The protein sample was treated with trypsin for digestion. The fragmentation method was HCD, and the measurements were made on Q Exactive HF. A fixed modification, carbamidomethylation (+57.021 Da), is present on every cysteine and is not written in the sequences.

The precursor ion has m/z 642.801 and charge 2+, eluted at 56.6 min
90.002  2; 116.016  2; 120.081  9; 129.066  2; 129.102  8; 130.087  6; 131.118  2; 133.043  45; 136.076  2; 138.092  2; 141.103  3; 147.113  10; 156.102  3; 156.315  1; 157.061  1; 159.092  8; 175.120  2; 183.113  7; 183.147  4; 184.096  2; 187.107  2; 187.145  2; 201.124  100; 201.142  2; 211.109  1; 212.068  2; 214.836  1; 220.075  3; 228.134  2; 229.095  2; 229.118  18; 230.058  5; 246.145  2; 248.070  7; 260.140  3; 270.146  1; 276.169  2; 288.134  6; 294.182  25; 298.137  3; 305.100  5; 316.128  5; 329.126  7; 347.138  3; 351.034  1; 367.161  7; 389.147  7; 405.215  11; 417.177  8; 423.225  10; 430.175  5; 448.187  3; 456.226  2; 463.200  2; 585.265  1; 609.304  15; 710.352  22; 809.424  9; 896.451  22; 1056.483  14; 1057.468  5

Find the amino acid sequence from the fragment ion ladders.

Given a precursor m/z of 642.801 and a charge of 2+, the neutral mass equals 1283.587 Da.

y ladder, read from the C-terminal end, beginning with water plus a proton (19.018):
y1 147.113: +128.095 = K
y2 294.182: +147.069 = F
y3 423.225: +129.043 = E
y4 609.304: +186.079 = W
y5 710.352: +101.048 = T
y6 809.424: +99.072 = V
y7 896.451: +87.027 = S
y8 1056.483: +160.032 = C(+57.02)
Step from the final y ion to the whole peptide (MH+): 228.11 = tentatively D + L/I, or E + V, or M + P, order unknown

The b series is read from the N-terminus and starts from a proton (1.007):
b2 229.118: +228.111 = tentatively D + L/I, or E + V, or M + P, order unknown
b3 389.147: +160.029 = C(+57.02)

Reading, N- to C-terminus: (228.111 Da)CSVTWEFK (unresolved stretches are given as masses).

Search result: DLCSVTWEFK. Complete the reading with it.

DL weighs 228.111, for the gap of 228.111.
The whole peptide comes to 1283.586 Da, against 1283.587 measured.

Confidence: 0.99
Fragment annotation:
120.08	imm(F)
129.10	y_1-H2O
130.09	y_1-NH3
133.04	imm(C(cam))
147.11	y_1
159.09	imm(W)
187.11	int SV
201.12	a_2
211.11	b_2-H2O
220.08	int CS-CO
229.12	b_2
230.06	int CS-H2O
248.07	int CS
260.14	int TW-CO
276.17	y_2-H2O
288.13	int TW
294.18	y_2
316.13	int WE
329.13	int CSV-H2O
347.14	int CSV
389.15	b_3
405.22	y_6++
417.18	int TWE
423.23	y_3
448.19	int CSVT
463.20	int WEF
609.30	y_4
710.35	y_5
809.42	y_6
896.45	y_7
1056.48	y_8